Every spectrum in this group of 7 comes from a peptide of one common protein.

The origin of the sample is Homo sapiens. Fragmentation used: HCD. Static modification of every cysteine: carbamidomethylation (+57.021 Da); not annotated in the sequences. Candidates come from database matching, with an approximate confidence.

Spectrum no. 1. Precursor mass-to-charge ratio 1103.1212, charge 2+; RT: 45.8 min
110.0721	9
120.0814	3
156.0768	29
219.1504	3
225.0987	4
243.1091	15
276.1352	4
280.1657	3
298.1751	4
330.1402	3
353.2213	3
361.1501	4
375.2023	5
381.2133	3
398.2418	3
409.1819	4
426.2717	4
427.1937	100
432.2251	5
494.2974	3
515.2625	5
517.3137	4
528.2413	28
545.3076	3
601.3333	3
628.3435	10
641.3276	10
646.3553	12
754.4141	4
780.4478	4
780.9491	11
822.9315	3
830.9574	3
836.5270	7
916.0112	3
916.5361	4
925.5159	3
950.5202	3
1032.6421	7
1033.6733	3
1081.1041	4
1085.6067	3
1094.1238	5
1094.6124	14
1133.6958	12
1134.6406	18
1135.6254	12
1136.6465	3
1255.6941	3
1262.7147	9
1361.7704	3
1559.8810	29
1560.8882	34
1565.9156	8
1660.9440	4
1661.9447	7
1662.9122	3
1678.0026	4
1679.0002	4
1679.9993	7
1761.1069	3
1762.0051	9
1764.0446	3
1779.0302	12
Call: VFQGLTPTVKPSPVILTPSSH
Conf.: firm
Marked peaks:
| m/z | ion |
|---|---|
| 427.1937 | y4 |
| 1560.8882 | y15 M+1 |
| 156.0768 | y1 |
| 1559.8810 | y15 |
| 528.2413 | y5 |
| 243.1091 | y2 |
| 1094.6124 | p-NH3^2+ |
| 1779.0302 | b17 |
| 646.3553 | b6 |
| 628.3435 | b12^2+ |
| 641.3276 | y6 |
| 1762.0051 | b17-NH3 |
| 1262.7147 | y12 |
| 110.0721 | imm(H) |
| 1661.9447 | y16 M+1 |
| 1679.9993 | b16 M+2 |
| 375.2023 | b3 |
| 1094.1238 | p-H2O^2+ |
| 432.2251 | b4 |
| 276.1352 | FQ internal |
| 517.3137 | a5 |
| 1679.0002 | b16 M+1 |
| 426.2717 | PTVK internal |
| 409.1819 | y4-H2O |
| 1660.9440 | y16 |
| 780.4478 | y15^2+ |
| 754.4141 | y7 |
| 225.0987 | y2-H2O |
| 298.1751 | PTV internal |
| 1678.0026 | b16 |
| 280.1657 | PTV-H2O internal |
| 830.9574 | y16^2+ |
| 494.2974 | PSPVI internal |
| 950.5202 | y9 |
| 219.1504 | a2 |
| 1361.7704 | y13 |
| 381.2133 | PSPV internal |
| 120.0814 | imm(F) |
| 925.5159 | b9-H2O |
| 1255.6941 | b12 |
| 330.1402 | y3 |
| 545.3076 | b5 |
| 916.0112 | y18^2+ |

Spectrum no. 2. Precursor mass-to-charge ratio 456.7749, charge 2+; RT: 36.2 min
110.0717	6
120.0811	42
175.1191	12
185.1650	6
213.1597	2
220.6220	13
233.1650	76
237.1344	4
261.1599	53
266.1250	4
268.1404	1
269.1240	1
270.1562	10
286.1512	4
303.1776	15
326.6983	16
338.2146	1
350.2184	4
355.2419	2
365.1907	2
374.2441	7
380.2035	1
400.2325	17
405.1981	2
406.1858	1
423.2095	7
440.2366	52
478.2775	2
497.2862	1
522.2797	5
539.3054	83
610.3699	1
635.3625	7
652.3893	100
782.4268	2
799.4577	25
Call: LFIVHQR
Conf.: firm
Marked peaks:
| m/z | ion |
|---|---|
| 652.3893 | y5 |
| 539.3054 | y4 |
| 233.1650 | a2 |
| 261.1599 | b2 |
| 440.2366 | y3 |
| 120.0811 | imm(F) |
| 799.4577 | y6 |
| 400.2325 | y6^2+ |
| 326.6983 | y5^2+ |
| 303.1776 | y2 |
| 175.1191 | y1 |
| 270.1562 | y4^2+ |
| 374.2441 | b3 |
| 423.2095 | y3-NH3 |
| 635.3625 | y5-NH3 |
| 185.1650 | IV-CO internal |
| 110.0717 | imm(H) |
| 522.2797 | y4-NH3 |
| 286.1512 | y2-NH3 |
| 237.1344 | VH internal |
| 266.1250 | HQ internal |
| 350.2184 | IVH internal |
| 213.1597 | IV internal |
| 365.1907 | VHQ internal |
| 478.2775 | IVHQ internal |
| 782.4268 | y6-NH3 |
| 610.3699 | b5 |
| 497.2862 | FIVH internal |

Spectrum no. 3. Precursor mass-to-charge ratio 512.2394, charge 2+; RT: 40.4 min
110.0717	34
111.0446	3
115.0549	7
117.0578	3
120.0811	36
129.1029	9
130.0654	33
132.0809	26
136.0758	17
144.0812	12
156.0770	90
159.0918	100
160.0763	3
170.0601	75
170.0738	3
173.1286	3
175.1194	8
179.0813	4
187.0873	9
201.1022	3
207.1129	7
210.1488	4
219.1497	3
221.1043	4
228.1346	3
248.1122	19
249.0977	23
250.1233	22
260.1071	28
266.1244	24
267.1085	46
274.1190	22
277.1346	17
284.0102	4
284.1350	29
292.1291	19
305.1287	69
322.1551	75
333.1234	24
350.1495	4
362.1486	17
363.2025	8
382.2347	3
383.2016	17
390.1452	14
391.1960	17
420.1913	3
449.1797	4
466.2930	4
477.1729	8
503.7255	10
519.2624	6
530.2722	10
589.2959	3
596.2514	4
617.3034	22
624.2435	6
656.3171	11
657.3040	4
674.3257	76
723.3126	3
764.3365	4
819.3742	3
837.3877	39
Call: WYGSFVQH
Conf.: firm
Marked peaks:
| m/z | ion |
|---|---|
| 159.0918 | imm(W) |
| 156.0770 | y1 |
| 674.3257 | y6 |
| 322.1551 | a2 |
| 267.1085 | y2-NH3 |
| 837.3877 | y7 |
| 120.0811 | imm(F) |
| 110.0717 | imm(H) |
| 284.1350 | y2 |
| 266.1244 | y2-H2O |
| 617.3034 | y5 |
| 274.1190 | GSF-H2O internal |
| 292.1291 | GSF internal |
| 383.2016 | y3 |
| 391.1960 | GSFV internal |
| 136.0758 | imm(Y) |
| 656.3171 | y6-H2O |
| 503.7255 | p-NH3^2+ |
| 530.2722 | y4 |
| 350.1495 | b2 |
| 657.3040 | y6-NH3 |
| 228.1346 | VQ internal |
| 819.3742 | y7-H2O |

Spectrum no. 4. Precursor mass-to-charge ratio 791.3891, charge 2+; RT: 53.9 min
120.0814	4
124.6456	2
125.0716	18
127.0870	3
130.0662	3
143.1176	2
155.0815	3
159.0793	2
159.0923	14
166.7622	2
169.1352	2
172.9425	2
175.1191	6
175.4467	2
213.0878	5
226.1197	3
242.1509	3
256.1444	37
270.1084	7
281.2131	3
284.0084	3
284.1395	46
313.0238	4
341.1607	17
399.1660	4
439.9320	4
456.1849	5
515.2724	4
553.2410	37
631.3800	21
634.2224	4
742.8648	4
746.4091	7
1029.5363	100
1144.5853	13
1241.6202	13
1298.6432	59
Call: PWGPDPWDTEILR
Conf.: firm
Marked peaks:
| m/z | ion |
|---|---|
| 1029.5363 | y8 |
| 1298.6432 | y11 |
| 284.1395 | b2 |
| 256.1444 | a2 |
| 553.2410 | b5 |
| 631.3800 | y5 |
| 341.1607 | b3 |
| 159.0923 | imm(W) |
| 1241.6202 | y10 |
| 270.1084 | GPD internal |
| 746.4091 | y6 |
| 175.1191 | y1 |
| 213.0878 | PD internal |
| 742.8648 | y12^2+ |
| 515.2724 | y8^2+ |
| 399.1660 | DPW internal |
| 155.0815 | GP internal |
| 127.0870 | GP-CO internal |

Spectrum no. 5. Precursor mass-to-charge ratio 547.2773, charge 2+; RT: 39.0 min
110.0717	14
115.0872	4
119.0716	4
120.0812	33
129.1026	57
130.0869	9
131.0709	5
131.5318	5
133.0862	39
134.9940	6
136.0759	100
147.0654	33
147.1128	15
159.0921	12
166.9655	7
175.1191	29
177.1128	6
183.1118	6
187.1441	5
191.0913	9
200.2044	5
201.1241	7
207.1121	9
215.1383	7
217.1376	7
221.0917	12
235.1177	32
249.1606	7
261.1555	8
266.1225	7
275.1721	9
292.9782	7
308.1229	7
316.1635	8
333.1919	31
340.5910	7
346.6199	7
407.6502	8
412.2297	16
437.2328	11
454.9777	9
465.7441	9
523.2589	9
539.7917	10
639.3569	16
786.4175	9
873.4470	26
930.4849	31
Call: YGSFVQHQK
Conf.: firm
Marked peaks:
| m/z | ion |
|---|---|
| 136.0759 | imm(Y) |
| 129.1026 | y1-H2O |
| 120.0812 | imm(F) |
| 930.4849 | y8 |
| 873.4470 | y7 |
| 639.3569 | y5 |
| 412.2297 | y3 |
| 147.1128 | y1 |
| 110.0717 | imm(H) |
| 221.0917 | b2 |
| 437.2328 | y7^2+ |
| 786.4175 | y6 |
| 130.0869 | y1-NH3 |
| 523.2589 | y4-NH3 |
| 465.7441 | y8^2+ |
| 275.1721 | y2 |
| 308.1229 | b3 |
| 266.1225 | QH internal |

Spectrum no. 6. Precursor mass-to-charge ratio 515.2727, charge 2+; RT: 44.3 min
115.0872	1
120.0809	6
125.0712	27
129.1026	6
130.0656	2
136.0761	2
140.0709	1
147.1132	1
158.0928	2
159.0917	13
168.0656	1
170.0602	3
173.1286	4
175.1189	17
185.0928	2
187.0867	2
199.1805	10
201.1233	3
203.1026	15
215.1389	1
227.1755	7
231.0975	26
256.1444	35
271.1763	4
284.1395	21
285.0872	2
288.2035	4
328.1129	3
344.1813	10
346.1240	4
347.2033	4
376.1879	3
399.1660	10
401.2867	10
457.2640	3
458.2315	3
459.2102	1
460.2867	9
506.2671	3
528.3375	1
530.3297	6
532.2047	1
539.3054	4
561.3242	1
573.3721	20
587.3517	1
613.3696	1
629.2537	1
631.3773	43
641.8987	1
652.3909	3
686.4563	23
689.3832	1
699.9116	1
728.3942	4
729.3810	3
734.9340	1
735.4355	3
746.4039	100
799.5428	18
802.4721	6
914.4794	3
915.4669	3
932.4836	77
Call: PWDTEILR
Conf.: firm
Marked peaks:
| m/z | ion |
|---|---|
| 746.4039 | y6 |
| 932.4836 | y7 |
| 631.3773 | y5 |
| 256.1444 | a2 |
| 231.0975 | TE internal |
| 284.1395 | b2 |
| 175.1189 | y1 |
| 203.1026 | TE-CO internal |
| 159.0917 | imm(W) |
| 401.2867 | y3 |
| 399.1660 | b3 |
| 344.1813 | TEI internal |
| 199.1805 | IL-CO internal |
| 227.1755 | IL internal |
| 530.3297 | y4 |
| 346.1240 | DTE internal |
| 288.2035 | y2 |
| 271.1763 | y2-NH3 |
| 728.3942 | y6-H2O |
| 729.3810 | y6-NH3 |
| 914.4794 | y7-H2O |
| 328.1129 | DTE-H2O internal |
| 457.2640 | TEIL internal |
| 506.2671 | p-H2O^2+ |
| 458.2315 | y7-NH3^2+ |
| 158.0928 | y1-NH3 |
| 629.2537 | b5 |
| 459.2102 | DTEI internal |
| 532.2047 | WDTE internal |
| 613.3696 | y5-H2O |

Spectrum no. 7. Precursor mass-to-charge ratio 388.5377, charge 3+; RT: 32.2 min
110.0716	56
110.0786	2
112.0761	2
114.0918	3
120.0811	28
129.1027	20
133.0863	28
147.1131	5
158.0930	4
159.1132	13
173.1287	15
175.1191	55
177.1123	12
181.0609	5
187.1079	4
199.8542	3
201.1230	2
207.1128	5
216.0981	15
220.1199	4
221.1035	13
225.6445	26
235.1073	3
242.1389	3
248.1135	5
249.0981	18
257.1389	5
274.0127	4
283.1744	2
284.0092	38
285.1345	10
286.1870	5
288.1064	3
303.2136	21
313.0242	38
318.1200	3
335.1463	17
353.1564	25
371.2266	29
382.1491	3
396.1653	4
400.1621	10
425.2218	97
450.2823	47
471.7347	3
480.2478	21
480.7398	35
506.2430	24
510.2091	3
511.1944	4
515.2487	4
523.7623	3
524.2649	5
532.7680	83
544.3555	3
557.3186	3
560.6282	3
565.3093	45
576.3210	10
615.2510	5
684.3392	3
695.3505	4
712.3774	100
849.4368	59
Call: VSQHFDFKR
Conf.: firm
Marked peaks:
| m/z | ion |
|---|---|
| 712.3774 | y5 |
| 425.2218 | y6^2+ |
| 532.7680 | y8^2+ |
| 849.4368 | y6 |
| 110.0716 | imm(H) |
| 175.1191 | y1 |
| 450.2823 | y3 |
| 565.3093 | y4 |
| 480.7398 | y7-NH3^2+ |
| 120.0811 | imm(F) |
| 225.6445 | y3^2+ |
| 353.1564 | SQH internal |
| 303.2136 | y2 |
| 480.2478 | y7-H2O^2+ |
| 335.1463 | SQH-H2O internal |
| 216.0981 | SQ internal |
| 159.1132 | a2 |
| 400.1621 | HFD internal |
| 285.1345 | HF internal |
| 257.1389 | HF-CO internal |
| 286.1870 | y2-NH3 |
| 187.1079 | b2 |
| 695.3505 | y5-NH3 |
| 158.0930 | y1-NH3 |
| 523.7623 | y8-H2O^2+ |

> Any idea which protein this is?
Zinc finger protein 621 (ZNF621, Q6ZSS3).

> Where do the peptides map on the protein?
PWGPDPWDTEILR (70-82), PWDTEILR (75-82), VSQHFDFKR (121-129), LFIVHQR (277-283), WYGSFVQH (330-337), YGSFVQHQK (331-339), VFQGLTPTVKPSPVILTPSSH (417-437).

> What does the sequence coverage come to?
The peptides cover 60 of the 439 residues, i.e. 14%.